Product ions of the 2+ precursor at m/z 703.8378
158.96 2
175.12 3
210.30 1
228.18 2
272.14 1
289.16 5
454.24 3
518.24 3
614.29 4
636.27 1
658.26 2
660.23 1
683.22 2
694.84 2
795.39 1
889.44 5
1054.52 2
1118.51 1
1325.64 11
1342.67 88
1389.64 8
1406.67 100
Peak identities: 175.12 [y1] | 289.16 [y2] | 889.44 [y8] | 518.24 [b4] | 1118.51 [b10] | 272.14 [y2-NH3] | 454.24 [b4-CH4SO] | 1054.52 [b10-CH4SO] | 228.18 [a2] | 694.84 [p-H2O++] | 1406.67 [p]
Leading candidate: RVM[Oxidation]DELAGTENR
Posterior probability: 90%
Elemental formula: C55H95N19O22S; Monoisotopic mass: 1405.6620 Da; Explained intensity: 52%; Bond coverage: 3 of 11; Protein: LemA family protein (NVIE_017520, A0A060HLB9); Location: 128-139; Organism: Nitrososphaera viennensis; Neutral mass: 1405.661 Da; Stretches of unproven order: R1-D4, E5-E10

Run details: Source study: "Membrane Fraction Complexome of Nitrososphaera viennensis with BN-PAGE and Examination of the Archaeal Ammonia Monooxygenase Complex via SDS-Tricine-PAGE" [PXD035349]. This one is from Nitrososphaera viennensis EN76. Conditions of this sample: strain: EN76; material: membrane fraction; medium: freshwater medium with ammonium chloride and pyruvate; setting: continuous bioreactor culture; extract: n-dodecyl-beta-D-maltoside solubilised membrane proteins, gel bands. The peptides come from proteins digested with trypsin. Analysis was carried out on Q Exactive HF. Fragment m/z values are singly charged equivalents where a charge could be assigned, and as recorded otherwise.